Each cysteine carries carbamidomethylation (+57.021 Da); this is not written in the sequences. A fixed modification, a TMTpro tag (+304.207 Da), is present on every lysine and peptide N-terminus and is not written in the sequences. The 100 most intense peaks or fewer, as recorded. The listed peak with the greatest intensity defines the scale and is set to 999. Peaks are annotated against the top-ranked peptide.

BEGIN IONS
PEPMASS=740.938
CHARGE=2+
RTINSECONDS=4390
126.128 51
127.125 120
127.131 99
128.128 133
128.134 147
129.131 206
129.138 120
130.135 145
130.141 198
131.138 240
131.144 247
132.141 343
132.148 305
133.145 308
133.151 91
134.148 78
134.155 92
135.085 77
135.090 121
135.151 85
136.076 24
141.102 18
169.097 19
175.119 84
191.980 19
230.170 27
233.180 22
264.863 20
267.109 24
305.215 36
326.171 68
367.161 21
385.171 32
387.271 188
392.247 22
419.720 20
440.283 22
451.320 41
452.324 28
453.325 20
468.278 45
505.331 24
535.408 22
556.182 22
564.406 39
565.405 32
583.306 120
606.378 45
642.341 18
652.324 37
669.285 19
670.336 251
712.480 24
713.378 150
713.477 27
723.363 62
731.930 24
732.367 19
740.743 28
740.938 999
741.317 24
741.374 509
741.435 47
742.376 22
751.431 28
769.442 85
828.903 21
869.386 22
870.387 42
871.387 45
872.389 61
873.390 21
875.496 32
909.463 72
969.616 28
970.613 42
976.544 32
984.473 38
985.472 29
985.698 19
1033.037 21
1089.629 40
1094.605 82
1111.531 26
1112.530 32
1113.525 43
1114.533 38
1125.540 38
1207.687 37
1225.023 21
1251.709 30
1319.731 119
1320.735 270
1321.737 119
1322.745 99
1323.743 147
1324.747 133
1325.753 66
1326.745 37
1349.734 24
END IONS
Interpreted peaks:
175.119  y(1)
387.271  y(3)
875.496  y(7)
976.544  y(8)
1089.629  y(9)
392.247  b(1)
505.331  b(2)
606.378  b(3)
769.442  b(4)
1094.605  b(7)
1207.687  b(8)
751.431  b(4)-H2O
731.930  precursor-H2O^2+
740.938  precursor^2+
326.171  internal PLD
136.076  Imm-Y
305.215  tag ion
126.128  reporter
127.125  reporter
127.131  reporter
128.128  reporter
128.134  reporter
129.131  reporter
129.138  reporter
130.135  reporter
130.141  reporter
131.138  reporter
131.144  reporter
132.141  reporter
132.148  reporter
133.145  reporter
133.151  reporter
134.148  reporter
134.155  reporter
135.151  reporter
741.435  precursor^2+ isotope
Peptide candidates:
1. SLTYPLDLVR | 99%
Bonds covered: 7 of 9; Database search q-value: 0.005; Protein match: Mitochondrial coenzyme A transporter SLC25A42 (Slc25a42, Q8R0Y8); Protein's organism: Mus musculus; Observed mass: 1479.861 Da; Cleavage: one end was not made by the enzyme; Order taken from the database: P5-D7

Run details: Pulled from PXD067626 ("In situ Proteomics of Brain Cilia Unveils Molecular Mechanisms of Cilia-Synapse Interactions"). Source organism: Mus musculus. Sample details: extract: streptavidin-enriched biotinylated proteins; fraction: fraction 8. Digestion: trypsin. Note that fragmentation was by HCD.